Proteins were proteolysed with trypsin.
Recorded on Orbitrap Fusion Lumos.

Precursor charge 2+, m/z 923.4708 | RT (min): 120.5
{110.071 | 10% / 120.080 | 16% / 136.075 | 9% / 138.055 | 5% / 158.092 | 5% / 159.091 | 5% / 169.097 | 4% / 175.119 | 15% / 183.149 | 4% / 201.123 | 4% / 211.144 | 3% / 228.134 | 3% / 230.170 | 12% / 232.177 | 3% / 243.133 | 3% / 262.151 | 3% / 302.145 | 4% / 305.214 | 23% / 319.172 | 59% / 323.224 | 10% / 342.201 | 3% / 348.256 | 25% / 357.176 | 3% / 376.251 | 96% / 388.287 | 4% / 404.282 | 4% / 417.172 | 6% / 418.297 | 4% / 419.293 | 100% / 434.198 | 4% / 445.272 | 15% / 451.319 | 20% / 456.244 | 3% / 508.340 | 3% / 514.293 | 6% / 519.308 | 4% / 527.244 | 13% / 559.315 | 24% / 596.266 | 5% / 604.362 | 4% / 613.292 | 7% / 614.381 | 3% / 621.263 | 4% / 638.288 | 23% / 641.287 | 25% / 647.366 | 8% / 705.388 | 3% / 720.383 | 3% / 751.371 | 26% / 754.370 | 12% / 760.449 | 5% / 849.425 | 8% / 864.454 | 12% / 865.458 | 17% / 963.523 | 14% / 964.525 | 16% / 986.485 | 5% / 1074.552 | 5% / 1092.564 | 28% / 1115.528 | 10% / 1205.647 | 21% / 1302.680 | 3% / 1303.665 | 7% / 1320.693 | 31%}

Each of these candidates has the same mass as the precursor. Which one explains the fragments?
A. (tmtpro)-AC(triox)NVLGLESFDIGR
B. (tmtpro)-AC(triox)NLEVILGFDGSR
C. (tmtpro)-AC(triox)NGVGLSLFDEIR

Select B ((tmtpro)-AC(triox)NLEVILGFDGSR). Matched b and y ions by option: 5 for A, 14 for B and 5 for C.

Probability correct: 90%
Peaks accounted for:
120.080,Imm-F
158.092,y1-NH3
175.119,y1
228.134,NL internal
243.133,LE internal
262.151,y2
302.145,y3-NH3
305.214,tag ion
319.172,y3
342.201,LEV internal
348.256,a1
357.176,NLE internal
376.251,b1
417.172,y4-NH3
434.198,y4
456.244,NLEV internal
527.244,b2
613.292,a3
621.263,y6-NH3
638.288,y6
641.287,b3
751.371,y7
754.370,b4
864.454,y8
963.523,y9
964.525,y9 iso1
1074.552,y10-H2O
1092.564,y10
1205.647,y11